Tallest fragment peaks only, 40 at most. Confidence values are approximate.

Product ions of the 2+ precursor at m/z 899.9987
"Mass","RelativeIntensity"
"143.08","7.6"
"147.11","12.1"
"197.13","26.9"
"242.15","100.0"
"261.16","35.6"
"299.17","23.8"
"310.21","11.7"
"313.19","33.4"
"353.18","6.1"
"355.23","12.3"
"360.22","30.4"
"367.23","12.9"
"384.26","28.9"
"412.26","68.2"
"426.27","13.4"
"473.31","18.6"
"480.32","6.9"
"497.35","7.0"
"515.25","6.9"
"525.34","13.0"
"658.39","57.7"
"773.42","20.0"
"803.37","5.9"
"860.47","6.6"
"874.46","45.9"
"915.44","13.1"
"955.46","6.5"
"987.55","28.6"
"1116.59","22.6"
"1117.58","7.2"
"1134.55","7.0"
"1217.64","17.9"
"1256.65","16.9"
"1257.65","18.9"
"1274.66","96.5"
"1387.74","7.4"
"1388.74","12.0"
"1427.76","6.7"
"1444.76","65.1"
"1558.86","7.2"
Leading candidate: AAVLGIGTELTDGQIVNK
ID confidence: very high, 99%
Alternatives: none found
Elemental formula: C78H135N21O27
Calculated monoisotopic mass: 1797.9836 Da
Share of listed intensity explained: 81%
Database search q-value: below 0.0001
Precursor neutral mass: 1797.983 Da
Stretches of unproven order: G13-Q14
Peak assignments: 143.08 b2; 147.11 y1; 242.15 b3; 261.16 y2; 299.17 internal-GQI; 355.23 b4; 360.22 y3; 384.26 a5; 412.26 b5; 473.31 y4; 497.35 a6; 525.34 b6; 658.39 y6; 773.42 y7; 874.46 y8; 987.55 y9; 1116.59 y10; 1217.64 y11; 1256.65 y12-H2O; 1257.65 y12-H2O iso1; 1274.66 y12; 1387.74 y13; 1388.74 y13 iso1; 1444.76 y14

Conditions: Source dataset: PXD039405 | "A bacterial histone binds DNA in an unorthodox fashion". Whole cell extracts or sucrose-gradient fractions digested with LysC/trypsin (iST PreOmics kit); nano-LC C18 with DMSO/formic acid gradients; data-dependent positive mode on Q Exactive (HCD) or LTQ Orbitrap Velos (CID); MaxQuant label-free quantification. Experimental condition: organism: Bdellovibrio bacteriovorus; material: cells; extract: whole cell extract; method: Q Exactive, HCD, 120 min gradient. The protein sample was treated with trypsin for digestion. These are HCD spectra.